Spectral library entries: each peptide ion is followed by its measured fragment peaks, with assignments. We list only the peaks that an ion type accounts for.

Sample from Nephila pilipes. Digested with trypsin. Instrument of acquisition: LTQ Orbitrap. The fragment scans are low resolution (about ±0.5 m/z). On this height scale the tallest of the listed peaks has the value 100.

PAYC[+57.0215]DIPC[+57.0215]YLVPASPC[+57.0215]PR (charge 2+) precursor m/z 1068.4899
mz 492.2 intens 2 <b4>
mz 529.4 intens 4 <y4>
mz 589.0 intens 3 <b5-H2O>
mz 607.2 intens 5 <b5>
mz 616.3 intens 3 <y5>
mz 692.2 intens 2 <a6>
mz 702.2 intens 3 <b6-H2O>
mz 720.2 intens 13 <b6>
mz 784.4 intens 100 <y7>
mz 883.6 intens 9 <y8>
mz 996.7 intens 2 <y9>
mz 1140.4 intens 3 <b9>
mz 1253.3 intens 10 <b10>
mz 1352.4 intens 80 <b11>
mz 1416.5 intens 59 <y12>
mz 1529.7 intens 8 <y13>
Chance of being right: 0.99